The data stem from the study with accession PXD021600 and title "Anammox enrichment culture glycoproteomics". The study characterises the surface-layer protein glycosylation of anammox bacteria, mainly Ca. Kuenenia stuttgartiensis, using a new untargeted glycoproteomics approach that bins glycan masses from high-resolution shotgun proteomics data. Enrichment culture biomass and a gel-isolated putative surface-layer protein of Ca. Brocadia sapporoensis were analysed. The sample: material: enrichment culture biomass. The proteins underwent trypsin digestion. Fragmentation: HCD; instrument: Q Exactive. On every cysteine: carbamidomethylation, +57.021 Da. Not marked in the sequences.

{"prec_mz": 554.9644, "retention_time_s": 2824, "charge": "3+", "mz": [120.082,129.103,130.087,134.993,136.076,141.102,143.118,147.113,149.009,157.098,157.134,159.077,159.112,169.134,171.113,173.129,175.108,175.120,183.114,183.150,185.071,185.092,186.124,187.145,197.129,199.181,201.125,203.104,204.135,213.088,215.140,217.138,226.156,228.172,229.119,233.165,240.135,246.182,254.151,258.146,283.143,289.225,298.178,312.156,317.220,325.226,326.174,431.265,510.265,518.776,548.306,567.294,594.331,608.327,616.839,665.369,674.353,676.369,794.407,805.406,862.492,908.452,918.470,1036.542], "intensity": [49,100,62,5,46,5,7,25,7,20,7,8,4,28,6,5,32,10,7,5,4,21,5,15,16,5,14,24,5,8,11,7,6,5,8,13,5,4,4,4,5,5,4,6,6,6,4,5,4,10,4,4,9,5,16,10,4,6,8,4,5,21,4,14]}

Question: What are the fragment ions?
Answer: 147.113: y1 +K, 317.220: y3 +GL, 159.112: y3++, 431.265: y4 +N, 594.331: y5 +Y, 665.369: y6 +A, 794.407: y7 +E, 908.452: y8 +N, 1036.542: y9 +K, 518.776: y9++, 616.839: y11++ +PV, 674.353: y12++ +D, 203.104: b2 +TT, 129.103: y1-H2O, 130.087: y1-NH3, 608.327: y11-NH3++, 185.092: b2-H2O, 298.178: b3-H2O, 510.265: b5-H2O, 175.108: a2, 143.118: int GL-CO, 169.134: int PV-CO, 171.113: int GL, 187.145: int TL-CO, 197.129: int PV, 201.125: int LD-CO, 213.088: int DP, 215.140: int TL, 228.172: int VK, 229.119: int LD, 312.156: int DPV, 325.226: int PVK, 326.174: int LDP, 136.076: immonium Y

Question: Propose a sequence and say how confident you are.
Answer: TTLDPVKNEAYNGLK, probability 0.99